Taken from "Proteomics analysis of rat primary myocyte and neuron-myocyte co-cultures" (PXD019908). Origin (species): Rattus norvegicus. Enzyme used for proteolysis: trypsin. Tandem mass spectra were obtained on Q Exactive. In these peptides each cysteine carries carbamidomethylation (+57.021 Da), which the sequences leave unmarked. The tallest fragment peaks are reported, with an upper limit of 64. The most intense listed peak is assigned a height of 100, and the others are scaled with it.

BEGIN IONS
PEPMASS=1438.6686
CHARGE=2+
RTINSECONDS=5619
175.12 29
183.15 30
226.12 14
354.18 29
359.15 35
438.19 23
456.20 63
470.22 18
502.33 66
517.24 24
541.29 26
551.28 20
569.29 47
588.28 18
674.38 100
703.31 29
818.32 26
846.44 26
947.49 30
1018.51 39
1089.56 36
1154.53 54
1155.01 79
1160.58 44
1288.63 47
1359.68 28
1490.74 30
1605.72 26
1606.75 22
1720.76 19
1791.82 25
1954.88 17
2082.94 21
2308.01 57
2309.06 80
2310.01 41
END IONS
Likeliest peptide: VGDSPIPGAGAYADDMAGAAAATGDGDTLLR
Confidence: secure
Other possibilities: none close
Cleavages seen: 18 of 30; Protein match: N(4)-(Beta-N-acetylglucosaminyl)-L-asparaginase (Aga, P30919); Species: Rattus norvegicus; Observed mass: 2875.323 Da; Order not fixed by the main ion series: V1-S4, P7-A9, G10-A11, G18-A19, G24-D25, G26-D27, T28-L30
Assignments:
674.38	y6
502.33	y4
456.20	b5
2308.01	y25
1154.53	y25^2
1288.63	y14
569.29	b6
1160.58	y12
1018.51	y10
1089.56	y11
359.15	b4
947.49	y9
1490.74	y16
354.18	internal-PGAGA
175.12	y1
1359.68	y15
846.44	y8
1791.82	y19
517.24	internal-PGAGAY
438.19	b5-18
2082.94	y22
551.28	b6-18
1720.76	y18
1954.88	y20
226.12	internal-PGA